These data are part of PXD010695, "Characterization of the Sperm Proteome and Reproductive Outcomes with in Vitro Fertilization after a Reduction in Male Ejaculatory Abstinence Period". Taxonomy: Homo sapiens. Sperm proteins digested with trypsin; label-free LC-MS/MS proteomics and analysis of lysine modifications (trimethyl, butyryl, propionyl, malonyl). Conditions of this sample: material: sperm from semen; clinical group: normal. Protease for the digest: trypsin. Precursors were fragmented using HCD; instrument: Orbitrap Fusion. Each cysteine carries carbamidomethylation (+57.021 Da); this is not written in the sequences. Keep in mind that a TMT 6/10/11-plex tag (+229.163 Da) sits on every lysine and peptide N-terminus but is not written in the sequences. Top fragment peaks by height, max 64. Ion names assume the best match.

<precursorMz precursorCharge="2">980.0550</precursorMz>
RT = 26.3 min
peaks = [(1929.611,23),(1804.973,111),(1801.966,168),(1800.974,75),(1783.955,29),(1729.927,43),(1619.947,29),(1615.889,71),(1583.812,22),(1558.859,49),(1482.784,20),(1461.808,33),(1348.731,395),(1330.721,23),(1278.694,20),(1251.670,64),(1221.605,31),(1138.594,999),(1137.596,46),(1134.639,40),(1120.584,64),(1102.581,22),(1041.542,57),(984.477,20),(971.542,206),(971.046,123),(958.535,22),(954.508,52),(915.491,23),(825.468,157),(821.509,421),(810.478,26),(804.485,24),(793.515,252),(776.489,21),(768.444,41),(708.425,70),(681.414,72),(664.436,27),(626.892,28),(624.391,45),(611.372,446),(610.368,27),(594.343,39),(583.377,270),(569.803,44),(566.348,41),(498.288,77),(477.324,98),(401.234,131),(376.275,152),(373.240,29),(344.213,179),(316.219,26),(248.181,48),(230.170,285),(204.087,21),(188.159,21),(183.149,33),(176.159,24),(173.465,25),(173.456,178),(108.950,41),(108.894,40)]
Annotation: y1 +K 376.28; y2 +T 477.32; y3 +F 624.39; y4 +G 681.41; y5 +S 768.44; y6 +G 825.47; y7 +E 954.51; y8 +S 1041.54; y9 +P 1138.59; y9^2 569.80; y10 +I 1251.67; y11 +P 1348.73; y12 +L 1461.81; y13 +P 1558.86; y14 +G 1615.89; b1 +N 344.21; b2 +G 401.23; b3 +P 498.29; b4 +L 611.37; b5 +P 708.43; b6 +I 821.51; b9 +PSE 1134.64; b11 +GS 1278.69; b13 +GF 1482.78; y9-H2O 1120.58; y11-H2O 1330.72; b4-NH3 594.34; b6-NH3 804.49; a1 316.22; a2 373.24; a4 583.38; a6 793.52; p-H2O^2 971.05; p-NH3^2 971.54; whole tag 230.17
First choice: NGPLPIPSEGSGFTK
Conf.: 0.99
Chemical formula: C83[13C]8H145N19[15N]2O26
Monoisotopic mass: 1958.0879 Da
Error: +3.9 ppm
Bond coverage: 14 of 14
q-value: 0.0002
Source protein: Proteasome adapter and scaffold protein ECM29 (ECPAS, Q5VYK3)